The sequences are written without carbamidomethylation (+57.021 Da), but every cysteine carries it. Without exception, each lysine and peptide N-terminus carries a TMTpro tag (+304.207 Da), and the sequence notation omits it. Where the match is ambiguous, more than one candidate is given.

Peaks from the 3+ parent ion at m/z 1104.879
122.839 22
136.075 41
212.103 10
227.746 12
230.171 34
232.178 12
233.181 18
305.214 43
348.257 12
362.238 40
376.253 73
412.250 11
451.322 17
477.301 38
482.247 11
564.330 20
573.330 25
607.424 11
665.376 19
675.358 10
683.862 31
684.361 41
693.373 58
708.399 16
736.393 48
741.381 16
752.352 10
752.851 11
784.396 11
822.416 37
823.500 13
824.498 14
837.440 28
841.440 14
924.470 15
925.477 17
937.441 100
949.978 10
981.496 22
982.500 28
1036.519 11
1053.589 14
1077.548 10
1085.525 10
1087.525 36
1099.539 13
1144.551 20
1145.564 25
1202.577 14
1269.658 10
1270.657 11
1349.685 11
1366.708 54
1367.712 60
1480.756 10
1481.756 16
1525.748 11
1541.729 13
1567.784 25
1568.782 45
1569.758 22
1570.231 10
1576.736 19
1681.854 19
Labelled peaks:
| m/z | ion |
|---|---|
| 451.322 | y1 |
| 607.424 | y2 |
| 823.500 | y4 |
| 412.250 | y4++ |
| 1053.589 | y6 |
| 1269.658 | y8 |
| 1366.708 | y9 |
| 683.862 | y9++ |
| 1480.756 | y10 |
| 1567.784 | y11 |
| 784.396 | y11++ |
| 362.238 | b1 |
| 573.330 | b3 |
| 736.393 | b4 |
| 837.440 | b5 |
| 924.470 | b6 |
| 981.496 | b7 |
| 1144.551 | b8 |
| 1349.685 | y9-NH3 |
| 708.399 | a4 |
| 136.075 | imm(Y) |
| 305.214 | intact tag |
| 684.361 | y9++ 13C |
| 925.477 | b6 13C |
| 1145.564 | b8 13C |
| 1270.657 | y8 13C |
| 1367.712 | y9 13C |
| 1481.756 | y10 13C |
| 1568.782 | y11 13C |
Suggested sequence: GPNYTSGYGTNSELSNPSETESERK
Match confidence: very high, 99%
Mods: only the fixed ones; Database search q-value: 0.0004; Source protein: RNA-binding protein FXR1 (FXR1, P51114); Order taken from the database: P2-N3, G9-L14, S18-E19, T20-E21, S22-E23

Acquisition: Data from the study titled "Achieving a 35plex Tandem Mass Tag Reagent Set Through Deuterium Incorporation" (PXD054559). Derived from Homo sapiens. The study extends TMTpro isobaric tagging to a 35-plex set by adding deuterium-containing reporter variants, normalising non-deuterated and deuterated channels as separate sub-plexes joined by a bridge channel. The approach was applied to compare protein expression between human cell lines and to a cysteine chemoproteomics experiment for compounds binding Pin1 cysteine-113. Conditions of this sample: material: cells. Digestion enzyme: trypsin. Fragmentation: HCD.